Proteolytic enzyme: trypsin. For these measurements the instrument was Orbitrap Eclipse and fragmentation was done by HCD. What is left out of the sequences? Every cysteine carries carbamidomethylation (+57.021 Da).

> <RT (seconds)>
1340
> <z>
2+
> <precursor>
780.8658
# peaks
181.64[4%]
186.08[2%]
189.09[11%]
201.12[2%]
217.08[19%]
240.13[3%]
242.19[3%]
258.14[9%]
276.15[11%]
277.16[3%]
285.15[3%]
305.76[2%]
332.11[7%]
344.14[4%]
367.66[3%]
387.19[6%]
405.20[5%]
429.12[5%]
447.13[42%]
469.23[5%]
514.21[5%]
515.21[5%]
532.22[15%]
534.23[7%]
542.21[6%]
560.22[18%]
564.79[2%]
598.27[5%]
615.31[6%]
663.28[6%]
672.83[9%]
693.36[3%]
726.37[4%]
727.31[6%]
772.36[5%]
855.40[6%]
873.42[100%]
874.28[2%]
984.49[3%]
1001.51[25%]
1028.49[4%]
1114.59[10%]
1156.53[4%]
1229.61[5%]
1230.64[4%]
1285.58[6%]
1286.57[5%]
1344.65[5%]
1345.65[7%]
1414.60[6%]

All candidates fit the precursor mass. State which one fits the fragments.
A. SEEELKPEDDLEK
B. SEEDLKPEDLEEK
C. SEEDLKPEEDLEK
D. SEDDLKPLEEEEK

D, SEDDLKPLEEEEK.

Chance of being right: 0.99
What each peak is: 189.09 a2; 217.08 b2; 242.19 int LK; 258.14 y2-H2O; 276.15 y2; 332.11 b3; 387.19 y3-H2O; 405.20 y3; 429.12 b4-H2O; 447.13 b4; 469.23 int PLEE; 532.22 a5; 534.23 y4; 542.21 b5-H2O; 560.22 b5; 598.27 int PLEEE; 615.31 y10^2; 663.28 y5; 672.83 y11^2; 727.31 int PLEEEE; 772.36 prec-NH3^2; 855.40 y7-H2O; 873.42 y7; 984.49 y8-NH3; 1001.51 y8; 1114.59 y9; 1156.53 b10; 1229.61 y10; 1285.58 b11; 1344.65 y11; 1345.65 y11 M+1; 1414.60 b12